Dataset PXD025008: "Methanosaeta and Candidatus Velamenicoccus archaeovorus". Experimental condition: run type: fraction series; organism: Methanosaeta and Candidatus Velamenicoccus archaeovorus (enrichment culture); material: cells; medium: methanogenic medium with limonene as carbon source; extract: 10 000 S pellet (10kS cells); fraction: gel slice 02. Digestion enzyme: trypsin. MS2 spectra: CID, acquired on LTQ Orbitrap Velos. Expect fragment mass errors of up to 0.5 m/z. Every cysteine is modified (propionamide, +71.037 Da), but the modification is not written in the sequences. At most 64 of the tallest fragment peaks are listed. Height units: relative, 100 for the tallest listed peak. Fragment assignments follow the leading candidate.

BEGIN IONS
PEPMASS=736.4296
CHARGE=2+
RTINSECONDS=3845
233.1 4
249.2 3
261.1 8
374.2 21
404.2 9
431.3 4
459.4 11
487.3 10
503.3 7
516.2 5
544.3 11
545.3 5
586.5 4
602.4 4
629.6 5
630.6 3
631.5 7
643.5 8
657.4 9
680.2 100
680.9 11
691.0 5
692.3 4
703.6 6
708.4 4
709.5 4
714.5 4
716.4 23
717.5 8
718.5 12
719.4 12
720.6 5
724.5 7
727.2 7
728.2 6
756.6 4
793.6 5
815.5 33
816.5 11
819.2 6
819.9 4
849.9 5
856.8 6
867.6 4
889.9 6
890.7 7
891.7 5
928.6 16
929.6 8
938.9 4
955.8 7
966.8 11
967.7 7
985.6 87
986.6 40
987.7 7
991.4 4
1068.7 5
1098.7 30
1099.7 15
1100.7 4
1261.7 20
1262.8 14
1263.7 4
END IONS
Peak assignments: 404.2 [y4], 503.3 [y5 +V], 602.4 [y6 +V], 716.4 [y7 +N], 815.5 [y8 +V], 928.6 [y9 +L], 985.6 [y10 +G], 1098.7 [y11 +I], 1261.7 [y12 +Y], 631.5 [y12^2+], 680.2 [y13^2+ +P], 374.2 [b3 +IPY], 487.3 [b4 +I], 544.3 [b5 +G], 657.4 [b6 +L], 756.6 [b7 +V], 1068.7 [b10 +NVV], 459.4 [a4], 629.6 [a6], 545.3 [b5 isotope], 717.5 [y7 isotope], 816.5 [y8 isotope], 929.6 [y9 isotope], 986.6 [y10 isotope], 1099.7 [y11 isotope], 1262.8 [y12 isotope]
Candidates:
1. IPYIGLVNVVAGEK: high, 99%
Modifications: none
Chemical formula: C69H114N16O19
Calculated mass: 1470.8446 Da
Share of listed intensity explained: 70%
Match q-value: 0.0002